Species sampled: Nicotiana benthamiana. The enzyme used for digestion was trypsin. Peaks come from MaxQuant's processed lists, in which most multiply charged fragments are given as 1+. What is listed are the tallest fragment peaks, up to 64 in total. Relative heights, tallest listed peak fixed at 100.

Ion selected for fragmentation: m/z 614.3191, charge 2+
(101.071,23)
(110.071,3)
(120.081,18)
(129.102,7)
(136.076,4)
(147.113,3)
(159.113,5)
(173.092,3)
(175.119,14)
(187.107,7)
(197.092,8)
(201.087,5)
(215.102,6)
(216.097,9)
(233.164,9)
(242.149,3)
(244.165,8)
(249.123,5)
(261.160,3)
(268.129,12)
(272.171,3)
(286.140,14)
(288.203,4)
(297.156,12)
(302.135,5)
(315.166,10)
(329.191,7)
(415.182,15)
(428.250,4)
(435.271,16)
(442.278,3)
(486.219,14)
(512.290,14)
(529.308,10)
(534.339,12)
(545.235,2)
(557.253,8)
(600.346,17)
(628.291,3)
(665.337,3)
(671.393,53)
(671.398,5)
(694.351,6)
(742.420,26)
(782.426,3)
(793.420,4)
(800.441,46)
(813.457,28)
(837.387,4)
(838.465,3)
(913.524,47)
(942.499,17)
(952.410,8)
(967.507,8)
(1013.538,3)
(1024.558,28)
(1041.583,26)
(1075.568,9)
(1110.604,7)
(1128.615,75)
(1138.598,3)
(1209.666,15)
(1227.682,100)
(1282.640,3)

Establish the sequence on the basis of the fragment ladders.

The precursor m/z of 614.3191 at charge 2+ translates to a neutral mass of 1226.624 Da.

The y series goes from the C-terminus, and its starting value is water plus a proton (19.018):
y1 175.119: +156.101 = R
y2 272.171: +97.052 = P
y3 329.191: +57.020 = G
y4 442.278: +113.087 = L/I
y5 529.308: +87.030 = S
y6 600.346: +71.038 = A
y8 742.420: +142.074 = a mass that would fit A + A
y9 813.457: +71.037 = A
y10 942.499: +129.042 = E
y11 1013.538: +71.039 = A
Interval from the last y ion to the full peptide (MH+): 214.09 = possibly D + V (order not shown)

From a start of one proton (1.007), the b ions read from the N-terminal end:
b2 215.102: +214.095 = possibly D + V (order not shown)
b3 286.140: +71.038 = A
b4 415.182: +129.042 = E
b5 486.219: +71.037 = A
b6 557.253: +71.034 = A
b7 628.291: +71.038 = A

Together the steps give [214.095]AEAAAASLGPR, with each open stretch written as its mass. L = Leu or Ile.

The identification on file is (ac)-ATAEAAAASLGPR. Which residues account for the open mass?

214.095 = (ac)-AT (calculated 214.095)
Calculated mass 1226.626 Da; observed 1226.624 Da.

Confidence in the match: 0.99
Marked peaks: 813.46 -> y_9, 742.42 -> y_8, 942.50 -> y_10, 600.35 -> y_6, 415.18 -> b_4, 175.12 -> y_1, 486.22 -> b_5, 286.14 -> b_3, 268.13 -> b_3-H2O, 529.31 -> y_5, 197.09 -> b_2-H2O, 557.25 -> b_6, 187.11 -> a_2, 329.19 -> y_3, 215.10 -> b_2, 302.14 -> internal TAE, 1013.54 -> y_11, 628.29 -> b_7, 442.28 -> y_4, 272.17 -> y_2